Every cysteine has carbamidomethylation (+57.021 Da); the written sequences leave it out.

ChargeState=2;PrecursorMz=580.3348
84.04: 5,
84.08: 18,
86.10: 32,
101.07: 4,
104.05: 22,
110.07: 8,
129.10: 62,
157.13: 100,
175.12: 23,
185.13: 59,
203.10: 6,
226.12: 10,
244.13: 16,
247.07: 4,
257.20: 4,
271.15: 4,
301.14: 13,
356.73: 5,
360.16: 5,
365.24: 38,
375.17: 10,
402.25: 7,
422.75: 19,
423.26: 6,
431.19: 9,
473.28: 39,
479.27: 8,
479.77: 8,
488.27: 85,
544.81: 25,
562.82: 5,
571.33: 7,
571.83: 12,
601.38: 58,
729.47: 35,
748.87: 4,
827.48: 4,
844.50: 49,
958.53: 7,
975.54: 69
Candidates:
* AIMDKKANIR (prob. 99%)
Monoisotopic mass: 1158.6543 Da | Mass error: +0.6 ppm | Matched intensity: 83% | Cleavages seen: 8 of 9 | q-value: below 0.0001 | Neutral mass: 1158.655 Da
Annotation: 175.12 = y1 +R | 402.25 = y3 +NI | 473.28 = y4 +A | 601.38 = y5 +K | 729.47 = y6 +K | 365.24 = y6++ | 844.50 = y7 +D | 422.75 = y7++ | 975.54 = y8 +M | 488.27 = y8++ | 544.81 = y9++ +I | 185.13 = b2 +AI | 431.19 = b4 +MD | 356.73 = y6-NH3++ | 271.15 = b5-H2O++ | 157.13 = a2 | 571.33 = parent-H2O++ | 571.83 = parent-NH3++ | 244.13 = int DK | 247.07 = int MD | 257.20 = int KK | 360.16 = int IMD | 375.17 = int MDK | 84.08 = imm K-NH3 | 86.10 = imm L/I | 104.05 = imm M

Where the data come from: The study covers Homo sapiens and Mus musculus. Enzyme: trypsin. Mass spectrometer used: Q Exactive.